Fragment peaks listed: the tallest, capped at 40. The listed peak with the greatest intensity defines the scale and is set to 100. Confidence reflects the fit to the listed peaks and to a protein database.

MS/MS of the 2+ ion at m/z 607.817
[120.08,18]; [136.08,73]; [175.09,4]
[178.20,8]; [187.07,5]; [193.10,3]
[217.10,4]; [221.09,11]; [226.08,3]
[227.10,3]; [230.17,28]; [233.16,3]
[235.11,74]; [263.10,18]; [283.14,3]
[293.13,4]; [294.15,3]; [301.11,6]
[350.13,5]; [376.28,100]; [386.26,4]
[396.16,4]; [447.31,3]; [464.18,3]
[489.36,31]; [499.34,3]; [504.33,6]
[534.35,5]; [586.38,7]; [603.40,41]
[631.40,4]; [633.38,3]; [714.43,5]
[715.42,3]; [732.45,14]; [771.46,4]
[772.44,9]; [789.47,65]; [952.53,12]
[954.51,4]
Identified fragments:
* 376.28 = y1 +K(tmt)
* 489.36 = y2 +I
* 603.40 = y3 +N
* 732.45 = y4 +E
* 789.47 = y5 +G
* 952.53 = y6 +Y
* 263.10 = b2 +DF
* 586.38 = y3-NH3
* 714.43 = y4-H2O
* 715.42 = y4-NH3
* 771.46 = y5-H2O
* 772.44 = y5-NH3
* 235.11 = a2
* 187.07 = GE internal
* 193.10 = YG-CO internal
* 221.09 = YG internal
* 301.11 = GEN internal
* 350.13 = YGE internal
* 464.18 = YGEN internal
* 120.08 = F immonium
* 136.08 = Y immonium
* 230.17 = whole tag
Assignment: DFYGENIK(tmt)
P(correct): 0.99
Modified residues: a TMT 6/10/11-plex tag on K8; Monoisotopic mass: 1213.6182 Da; Share of listed intensity explained: 88%

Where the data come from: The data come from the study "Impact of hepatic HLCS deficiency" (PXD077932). Origin (species): Mus musculus. Recorded for this sample: run type: fraction series; material: liver; genotype: Hlcs floxed; time: 24 h fasted; tmt mix: eGFP-injected control and iCre-injected Hlcs liver knockout; fraction: 4. The protease used was trypsin. MS2 spectra: HCD, acquired on Orbitrap Fusion Lumos.